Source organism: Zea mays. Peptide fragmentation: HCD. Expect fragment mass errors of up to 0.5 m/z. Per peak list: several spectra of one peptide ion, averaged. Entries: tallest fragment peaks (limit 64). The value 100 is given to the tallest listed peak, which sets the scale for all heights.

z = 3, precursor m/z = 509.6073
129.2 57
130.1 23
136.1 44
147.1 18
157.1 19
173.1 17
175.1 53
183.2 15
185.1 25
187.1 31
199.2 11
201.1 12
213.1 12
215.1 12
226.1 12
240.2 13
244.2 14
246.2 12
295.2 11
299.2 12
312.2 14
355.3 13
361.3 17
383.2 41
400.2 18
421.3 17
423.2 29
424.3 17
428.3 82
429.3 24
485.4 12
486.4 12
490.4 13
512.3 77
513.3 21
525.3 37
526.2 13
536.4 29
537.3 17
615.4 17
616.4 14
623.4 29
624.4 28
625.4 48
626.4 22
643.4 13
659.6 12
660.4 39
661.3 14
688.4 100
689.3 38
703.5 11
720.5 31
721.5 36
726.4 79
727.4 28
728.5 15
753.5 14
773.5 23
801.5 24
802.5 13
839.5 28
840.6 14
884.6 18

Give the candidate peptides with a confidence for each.
RAAEPYLTIEAHR [99%]

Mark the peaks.
y1 175.1
y2 312.2
y3 383.2
y4 512.3
y5 625.4
y6 726.4
y7 839.5
b3 299.2
b4 428.3
b5 525.3
b6 688.4
b7 801.5
y2-NH3 295.2
b8-H2O 884.6
a1 129.2
a4 400.2
immonium Y 136.1
b4 iso1 429.3
y4 iso1 513.3
b5 iso1 526.2
y5 iso1 626.4
b6 iso1 689.3
y6 iso1 727.4
b7 iso1 802.5
y7 iso1 840.6